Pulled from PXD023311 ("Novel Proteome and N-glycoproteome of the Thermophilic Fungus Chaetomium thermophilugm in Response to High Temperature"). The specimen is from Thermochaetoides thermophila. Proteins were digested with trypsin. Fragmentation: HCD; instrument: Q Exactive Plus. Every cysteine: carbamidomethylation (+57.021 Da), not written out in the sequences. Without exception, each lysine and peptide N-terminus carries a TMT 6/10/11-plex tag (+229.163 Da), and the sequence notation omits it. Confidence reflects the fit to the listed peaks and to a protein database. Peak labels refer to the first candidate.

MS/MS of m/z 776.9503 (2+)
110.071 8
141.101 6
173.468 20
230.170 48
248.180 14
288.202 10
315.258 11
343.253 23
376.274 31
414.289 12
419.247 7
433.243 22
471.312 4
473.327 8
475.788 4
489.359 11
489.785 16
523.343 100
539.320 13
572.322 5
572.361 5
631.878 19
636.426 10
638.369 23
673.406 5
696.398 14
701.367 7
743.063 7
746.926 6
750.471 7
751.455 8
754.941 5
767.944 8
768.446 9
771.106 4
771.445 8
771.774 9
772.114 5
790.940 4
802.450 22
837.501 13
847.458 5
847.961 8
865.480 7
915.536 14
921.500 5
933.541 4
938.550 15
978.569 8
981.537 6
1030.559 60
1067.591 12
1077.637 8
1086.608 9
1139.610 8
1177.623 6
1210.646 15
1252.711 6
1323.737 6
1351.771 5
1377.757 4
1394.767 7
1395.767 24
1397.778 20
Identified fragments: 523.343 [y2] | 1030.559 [b8] | 230.170 [cleaved tag] | 376.274 [y1] | 343.253 [b1] | 638.369 [y3] | 802.450 [b6] | 1210.646 [y9] | 915.536 [b7] | 414.289 [b2] | 315.258 [a1] | 768.446 [precursor-NH3^2] | 751.455 [y4] | 1139.610 [y8] | 767.944 [precursor-H2O^2] | 981.537 [y6] | 1177.623 [b9] | 572.361 [b4] | 673.406 [b5] | 471.312 [b3]
Candidates, best first:
1. LAGTTELN(deam)FK (very strong)
PTMs: deamidation on N8; Elemental formula: C65[13C]8H119N13[15N]2O21; Calculated monoisotopic mass: 1551.8914 Da; Intensity explained: 50%; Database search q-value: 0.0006; Species: Chaetomium thermophilum; Observed mass: 1551.886 Da